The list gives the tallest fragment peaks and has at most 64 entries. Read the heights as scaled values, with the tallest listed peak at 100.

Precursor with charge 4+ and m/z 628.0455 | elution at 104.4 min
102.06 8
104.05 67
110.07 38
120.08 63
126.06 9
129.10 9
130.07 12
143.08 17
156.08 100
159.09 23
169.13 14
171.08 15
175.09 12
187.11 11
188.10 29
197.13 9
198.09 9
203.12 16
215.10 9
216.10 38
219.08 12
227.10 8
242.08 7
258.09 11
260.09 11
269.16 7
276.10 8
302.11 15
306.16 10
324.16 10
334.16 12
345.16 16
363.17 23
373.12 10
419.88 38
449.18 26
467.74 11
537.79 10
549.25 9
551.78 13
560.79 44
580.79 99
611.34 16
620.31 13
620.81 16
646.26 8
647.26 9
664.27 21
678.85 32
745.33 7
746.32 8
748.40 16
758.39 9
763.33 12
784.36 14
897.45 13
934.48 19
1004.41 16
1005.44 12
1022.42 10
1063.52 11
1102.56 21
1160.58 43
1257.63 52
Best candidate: NTFWDVDGSMVPPEWHRWLH
Posterior probability: 99%
Modified residues: none | Calculated monoisotopic mass: 2508.1433 Da | Precursor error: +3.8 ppm | Intensity explained: 81% | Bond coverage: 15 of 19 | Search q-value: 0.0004 | Protein match: NADH dehydrogenase [ubiquinone] 1 alpha subcomplex subunit 12 (Ndufa12, Q7TMF3) | Location: 72-91 | Taxon: Mus musculus | Measured neutral mass: 2508.153 Da
Fragment annotation: 156.08 y1, 269.16 y2, 611.34 y4, 748.40 y5, 934.48 y6, 467.74 y6 2+, 1063.52 y7, 1160.58 y8, 580.79 y8 2+, 1257.63 y9, 419.88 y9 3+, 678.85 y10 2+, 216.10 b2, 363.17 b3, 549.25 b4, 664.27 b5, 763.33 b6, 1022.42 b9, 620.31 y9-H2O 2+, 620.81 y9-NH3 2+, 198.09 b2-H2O, 345.16 b3-H2O, 646.26 b5-H2O, 745.33 b6-H2O, 746.32 b6-NH3, 1004.41 b9-H2O, 188.10 a2, 169.13 internal-VP-CO, 187.11 internal-DV-CO, 197.13 internal-VP, 215.10 internal-DV, 219.08 internal-SM, 227.10 internal-PE, 242.08 internal-DGS-H2O, 258.09 internal-GSM-H2O, 260.09 internal-DGS, 276.10 internal-GSM, 302.11 internal-WD, 306.16 internal-FW-CO, 324.16 internal-PPE, 334.16 internal-FW, 449.18 internal-FWD, 102.06 immonium E, 104.05 immonium M, 110.07 immonium H, 120.08 immonium F, 159.09 immonium W

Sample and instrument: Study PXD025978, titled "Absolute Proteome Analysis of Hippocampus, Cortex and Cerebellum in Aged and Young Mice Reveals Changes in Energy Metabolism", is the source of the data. The sample material stems from Mus musculus. Conditions of this sample: strain: C57BL/10J; extract: SDS lysate, MED FASP LysC and trypsin digest. Digested with trypsin. Instrument and fragmentation method: Q Exactive HF, HCD.